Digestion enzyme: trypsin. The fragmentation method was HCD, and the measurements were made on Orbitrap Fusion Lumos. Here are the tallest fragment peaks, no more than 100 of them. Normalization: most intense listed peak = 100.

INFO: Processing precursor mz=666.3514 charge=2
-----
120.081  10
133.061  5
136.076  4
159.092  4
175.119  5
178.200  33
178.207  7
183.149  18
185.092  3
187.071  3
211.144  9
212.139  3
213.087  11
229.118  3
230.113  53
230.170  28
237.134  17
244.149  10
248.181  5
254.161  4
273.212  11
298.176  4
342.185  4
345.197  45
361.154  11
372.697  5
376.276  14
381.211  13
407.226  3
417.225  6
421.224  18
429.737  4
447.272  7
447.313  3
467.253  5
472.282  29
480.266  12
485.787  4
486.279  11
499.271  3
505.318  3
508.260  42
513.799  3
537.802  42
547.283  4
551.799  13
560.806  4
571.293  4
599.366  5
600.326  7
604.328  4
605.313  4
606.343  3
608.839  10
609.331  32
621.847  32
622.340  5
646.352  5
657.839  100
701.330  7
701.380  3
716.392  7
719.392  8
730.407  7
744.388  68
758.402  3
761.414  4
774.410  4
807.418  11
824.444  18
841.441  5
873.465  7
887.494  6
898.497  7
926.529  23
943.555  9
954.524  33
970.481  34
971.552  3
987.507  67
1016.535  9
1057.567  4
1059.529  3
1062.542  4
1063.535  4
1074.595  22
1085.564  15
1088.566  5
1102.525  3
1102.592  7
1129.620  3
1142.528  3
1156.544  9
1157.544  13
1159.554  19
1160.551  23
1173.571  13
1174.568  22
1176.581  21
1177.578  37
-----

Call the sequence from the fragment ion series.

For precursor m/z 666.3514 and charge 2+: neutral mass 1330.688 Da.

y ladder, read from the C-terminal end, beginning with water plus a proton (19.018):
y1 133.061: +114.043 = N
y2 230.113: +97.052 = P
y3 361.154: +131.041 = M
y5 571.293: +210.139 = a gap that fits L/I + P (order open)
y7 824.444: +253.151 = a gap that fits P + R (order open)
y8 987.507: +163.063 = Y
What remains between the final y ion and the whole peptide (MH+)? 344.19 = D with the terminal +229.16

b-ion ladder, read starting at the N-terminus, from a single proton (1.007):
b1 345.197: +344.190 = D with the terminal +229.16
b2 508.260: +163.063 = Y
b3 605.313: +97.053 = P
b4 761.414: +156.101 = R
b6 971.552: +210.138 = a gap that fits L/I + P (order open)
b7 1102.592: +131.040 = M
Final b -> MH+ less water: 211.09 = a gap that fits N + P (order open)

What the steps support is [TMT6plex]-DYPR[gap 210.138]MPN; they leave the rest open.

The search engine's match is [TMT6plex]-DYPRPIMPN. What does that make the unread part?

The gap of 210.138 is PI, calculated 210.137.
The whole peptide comes to 1330.691 Da, against 1330.688 measured.

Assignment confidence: firm, 99%
Fragment ions:
657.839 parent-NH3++
744.388 b4-NH3+
987.507 y8+
230.113 y2+
345.197 b1+
508.260 b2+
970.481 y8-NH3+
954.524 b6-NH3+
230.170 cleaved tag
1074.595 a7+
421.224 b5-NH3++
824.444 y7+
183.149 internal-PI-CO
1085.564 b7-NH3+
381.211 b4++
551.799 b7++
480.266 a2+
486.279 b6++
807.418 y7-NH3+
361.154 y3+
213.087 y2-NH3+
211.144 internal-PI
943.555 a6+
1102.592 b7+
600.326 b8++
417.225 internal-YPR
841.441 b5-NH3+
372.697 b4-NH3++
133.061 y1+
342.185 internal-PIM
571.293 y5+
761.414 b4+
254.161 internal-PR
429.737 b5++
605.313 b3+
136.076 imm(Y)
971.552 b6+